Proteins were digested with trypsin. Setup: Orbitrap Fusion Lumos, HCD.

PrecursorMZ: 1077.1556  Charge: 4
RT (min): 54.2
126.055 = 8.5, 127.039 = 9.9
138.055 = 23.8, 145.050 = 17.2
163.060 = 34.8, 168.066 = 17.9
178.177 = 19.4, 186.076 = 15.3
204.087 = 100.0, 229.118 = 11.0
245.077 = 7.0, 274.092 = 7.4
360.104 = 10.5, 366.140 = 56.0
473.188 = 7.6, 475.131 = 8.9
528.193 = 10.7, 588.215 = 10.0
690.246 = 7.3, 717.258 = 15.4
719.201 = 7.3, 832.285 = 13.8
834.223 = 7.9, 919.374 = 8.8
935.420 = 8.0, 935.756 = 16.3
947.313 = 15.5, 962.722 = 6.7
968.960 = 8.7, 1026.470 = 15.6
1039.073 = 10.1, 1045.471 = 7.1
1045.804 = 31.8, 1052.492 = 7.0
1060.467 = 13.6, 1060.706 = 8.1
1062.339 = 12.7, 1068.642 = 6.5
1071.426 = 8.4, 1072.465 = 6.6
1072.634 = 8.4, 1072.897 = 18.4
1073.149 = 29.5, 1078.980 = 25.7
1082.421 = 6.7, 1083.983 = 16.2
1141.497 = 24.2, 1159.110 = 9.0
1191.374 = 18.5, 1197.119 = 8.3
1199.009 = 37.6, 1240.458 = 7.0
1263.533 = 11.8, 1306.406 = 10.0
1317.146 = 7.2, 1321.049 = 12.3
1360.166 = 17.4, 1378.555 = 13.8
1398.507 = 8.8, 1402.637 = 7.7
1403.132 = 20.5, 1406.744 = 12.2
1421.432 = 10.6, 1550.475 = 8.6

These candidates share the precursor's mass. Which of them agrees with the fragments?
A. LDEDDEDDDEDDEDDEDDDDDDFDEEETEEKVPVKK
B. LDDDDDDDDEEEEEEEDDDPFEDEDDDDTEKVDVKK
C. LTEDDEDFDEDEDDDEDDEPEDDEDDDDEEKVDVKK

The peptide is LDEDDEDDDEDDEDDEDDDDDDFDEEETEEKVPVKK (A). b and y ions with a match: 22 for A, 5 for B and 0 for C.

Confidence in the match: 99%
Interpreted peaks:
- y20++, 1199.01
- parent-NH3++++ M+1, 1073.15
- y19++, 1141.50
- b10+, 1191.37
- parent-NH3++++, 1072.90
- y18++, 1083.98
- y17++, 1026.47
- b8+, 947.31
- b6+, 717.26
- y23++, 1378.56
- b7+, 832.29
- b9+, 1062.34
- y22++, 1321.05
- y21++, 1263.53
- b2+, 229.12
- b12+, 1421.43
- internal DED, 360.10
- y26+++, 1039.07
- b5+, 588.22
- b11+, 1306.41
- internal DEDD, 475.13
- y23+++, 919.37
- y16++, 968.96
- b13+, 1550.48
- y30+++, 1197.12
- b4+, 473.19